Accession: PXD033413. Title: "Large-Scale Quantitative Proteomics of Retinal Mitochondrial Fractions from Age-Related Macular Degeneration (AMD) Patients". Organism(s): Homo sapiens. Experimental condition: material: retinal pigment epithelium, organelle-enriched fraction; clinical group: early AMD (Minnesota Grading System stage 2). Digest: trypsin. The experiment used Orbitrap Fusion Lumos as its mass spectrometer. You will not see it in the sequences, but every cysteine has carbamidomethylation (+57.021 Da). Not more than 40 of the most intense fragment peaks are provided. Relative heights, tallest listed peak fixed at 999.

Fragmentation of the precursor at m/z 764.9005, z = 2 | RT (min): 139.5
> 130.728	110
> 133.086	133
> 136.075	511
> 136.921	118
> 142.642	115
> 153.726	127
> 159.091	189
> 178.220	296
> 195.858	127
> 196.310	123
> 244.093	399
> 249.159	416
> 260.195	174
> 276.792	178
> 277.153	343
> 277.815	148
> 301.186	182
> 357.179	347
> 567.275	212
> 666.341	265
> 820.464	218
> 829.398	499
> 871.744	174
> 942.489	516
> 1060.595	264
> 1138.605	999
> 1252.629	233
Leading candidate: IYNPVIYVFMNR, probability 99%
Calculated monoisotopic mass: 1527.7908 Da
Precursor error: -2.8 ppm
Intensity explained: 54%
Bond coverage: 6 of 11
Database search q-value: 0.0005
Measured neutral mass: 1527.786 Da
Specificity: one end was not made by the enzyme
Order not shown by the fragments: I1-Y2, P4-V5, F9-R12
Peak assignments: y9 at 1138.61 | y7 at 942.49 | immonium Y at 136.08 | y6 at 829.40 | a2 at 249.16 | b2 at 277.15 | y5 at 666.34 | y10 at 1252.63 | y4 at 567.28